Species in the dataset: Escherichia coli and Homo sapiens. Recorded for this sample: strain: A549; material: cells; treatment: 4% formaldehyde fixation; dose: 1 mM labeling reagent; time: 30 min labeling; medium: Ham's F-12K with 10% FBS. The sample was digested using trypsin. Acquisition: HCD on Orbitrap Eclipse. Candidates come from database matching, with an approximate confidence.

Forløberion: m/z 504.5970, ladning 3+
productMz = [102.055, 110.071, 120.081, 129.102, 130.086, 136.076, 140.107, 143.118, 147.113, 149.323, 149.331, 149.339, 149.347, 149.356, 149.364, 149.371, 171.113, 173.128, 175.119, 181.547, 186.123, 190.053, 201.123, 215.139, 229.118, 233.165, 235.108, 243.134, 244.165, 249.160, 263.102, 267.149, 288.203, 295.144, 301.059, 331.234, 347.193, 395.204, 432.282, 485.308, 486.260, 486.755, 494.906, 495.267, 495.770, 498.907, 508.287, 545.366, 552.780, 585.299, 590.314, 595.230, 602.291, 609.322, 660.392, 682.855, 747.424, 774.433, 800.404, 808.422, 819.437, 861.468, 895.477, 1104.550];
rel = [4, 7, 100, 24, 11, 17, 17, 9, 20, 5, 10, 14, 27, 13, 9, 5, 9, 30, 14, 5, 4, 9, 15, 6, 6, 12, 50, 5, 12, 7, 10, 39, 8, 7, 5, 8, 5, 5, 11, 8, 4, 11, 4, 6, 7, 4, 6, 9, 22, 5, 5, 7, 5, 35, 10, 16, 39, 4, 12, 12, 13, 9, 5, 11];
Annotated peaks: immonium E 102.055, immonium F 120.081, y1-H2O 129.102, y1-NH3 130.086, y1 147.113, a2 267.149, b2 295.144, y3 347.193, y8-H2O^2 486.260, y8-NH3^2 486.755, y8^2 495.267, y8^2 isotope 495.770, y9^2 552.780, y5 590.314, y10^2 609.322, y11^2 682.855, y6 774.433, y7 861.468, y9 1104.550
Interpretation: FFIDQSK(prop)KDAEK (85%)
Calculated monoisotopic mass: 1510.7668 Da
Share of listed intensity explained: 40%
Measured neutral mass: 1510.769 Da
Order taken from the database: K8-D9, A10-E11